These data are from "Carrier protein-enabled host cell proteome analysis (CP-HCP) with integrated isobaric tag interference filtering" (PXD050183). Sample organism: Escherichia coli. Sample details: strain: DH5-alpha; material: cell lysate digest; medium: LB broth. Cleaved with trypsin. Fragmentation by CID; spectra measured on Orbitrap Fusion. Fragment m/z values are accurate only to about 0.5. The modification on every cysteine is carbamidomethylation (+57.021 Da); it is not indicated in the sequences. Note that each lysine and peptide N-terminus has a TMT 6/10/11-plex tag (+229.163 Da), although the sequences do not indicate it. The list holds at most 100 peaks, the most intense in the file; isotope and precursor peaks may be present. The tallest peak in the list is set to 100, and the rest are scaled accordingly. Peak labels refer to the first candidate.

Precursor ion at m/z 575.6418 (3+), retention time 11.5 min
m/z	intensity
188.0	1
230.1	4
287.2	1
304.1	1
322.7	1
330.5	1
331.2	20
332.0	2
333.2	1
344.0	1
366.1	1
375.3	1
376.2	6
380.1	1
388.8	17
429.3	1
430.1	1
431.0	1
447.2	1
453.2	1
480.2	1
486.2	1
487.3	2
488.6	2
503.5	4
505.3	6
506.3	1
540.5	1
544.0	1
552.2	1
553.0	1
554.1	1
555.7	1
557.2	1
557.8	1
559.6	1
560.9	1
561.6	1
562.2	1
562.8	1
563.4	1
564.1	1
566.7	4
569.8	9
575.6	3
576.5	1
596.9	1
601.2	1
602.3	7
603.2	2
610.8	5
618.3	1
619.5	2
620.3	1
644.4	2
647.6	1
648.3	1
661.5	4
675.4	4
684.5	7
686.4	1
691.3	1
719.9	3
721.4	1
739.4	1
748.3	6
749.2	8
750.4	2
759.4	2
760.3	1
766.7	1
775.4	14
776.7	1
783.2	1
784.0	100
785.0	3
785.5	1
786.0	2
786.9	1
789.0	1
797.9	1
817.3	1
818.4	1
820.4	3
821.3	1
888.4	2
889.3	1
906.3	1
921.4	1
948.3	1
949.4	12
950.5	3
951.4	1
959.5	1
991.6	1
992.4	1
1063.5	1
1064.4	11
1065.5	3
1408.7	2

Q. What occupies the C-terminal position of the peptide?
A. Residue: lysine (K).

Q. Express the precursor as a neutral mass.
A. First m/z − 1.00728, then × 3: 1723.904 Da.

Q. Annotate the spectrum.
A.
376.2 y1 +K
505.3 y2 +E
661.5 y3 +R
331.2 y3++
388.8 y4++ +D
619.5 y8++
719.9 y11++ +GSG
602.3 b5
820.4 b7 +FA
949.4 b8 +E
1064.4 b9 +D
675.4 b11++ +RE
759.4 y4-NH3
888.4 y5-NH3
569.8 precursor-H2O+++
506.3 y2 isotope
603.2 b5 isotope
760.3 y4-NH3 isotope
821.3 b7 isotope
889.3 y5-NH3 isotope
950.5 b8 isotope
1065.5 b9 isotope

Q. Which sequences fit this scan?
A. GGSGNFAEDREK
Reliability: 99%

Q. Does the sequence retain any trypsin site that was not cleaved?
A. 1 altogether: after R10.

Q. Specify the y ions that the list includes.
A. y1, y2, y3, y4, y8 and y11.

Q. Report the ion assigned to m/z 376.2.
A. The peak at m/z 376.2 comes from y1, that is, the last residue (K), charge 1+.